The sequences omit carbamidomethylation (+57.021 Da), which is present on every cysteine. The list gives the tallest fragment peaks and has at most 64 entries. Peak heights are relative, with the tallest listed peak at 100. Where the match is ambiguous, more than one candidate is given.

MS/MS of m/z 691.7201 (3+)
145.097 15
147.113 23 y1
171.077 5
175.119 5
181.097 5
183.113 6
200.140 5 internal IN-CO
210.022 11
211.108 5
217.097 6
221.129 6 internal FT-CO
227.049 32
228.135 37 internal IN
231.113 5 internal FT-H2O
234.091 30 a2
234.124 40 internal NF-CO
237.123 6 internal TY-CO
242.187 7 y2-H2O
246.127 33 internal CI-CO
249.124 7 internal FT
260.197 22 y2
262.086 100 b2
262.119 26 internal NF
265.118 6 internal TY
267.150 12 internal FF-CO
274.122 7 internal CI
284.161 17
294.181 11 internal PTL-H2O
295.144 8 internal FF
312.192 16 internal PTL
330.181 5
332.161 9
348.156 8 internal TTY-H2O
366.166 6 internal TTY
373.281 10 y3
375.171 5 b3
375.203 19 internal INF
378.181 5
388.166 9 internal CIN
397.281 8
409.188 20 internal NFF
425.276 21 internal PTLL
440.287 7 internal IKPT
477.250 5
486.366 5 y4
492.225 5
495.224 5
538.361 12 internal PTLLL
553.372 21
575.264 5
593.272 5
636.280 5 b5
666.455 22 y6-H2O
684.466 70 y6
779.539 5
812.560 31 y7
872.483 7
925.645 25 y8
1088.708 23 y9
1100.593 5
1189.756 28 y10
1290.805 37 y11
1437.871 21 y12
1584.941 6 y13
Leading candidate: TCINFFTTYIKPTLLLK (0.99)
Molecular formula: C99H157N21O25S
Theoretical neutral mass: 2072.1380 Da
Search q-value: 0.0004
Neutral mass: 2072.138 Da
Order taken from the database: T1-C2, P12-T13

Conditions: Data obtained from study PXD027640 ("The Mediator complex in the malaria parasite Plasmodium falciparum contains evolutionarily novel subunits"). organism=Plasmodium falciparum 3D7. Experimental condition: strain: 3D7; genotype: PfMed31 HA-tagged; treatment: bait: PfMed31-HA. Digestion: trypsin. MS/MS acquired on Q Exactive.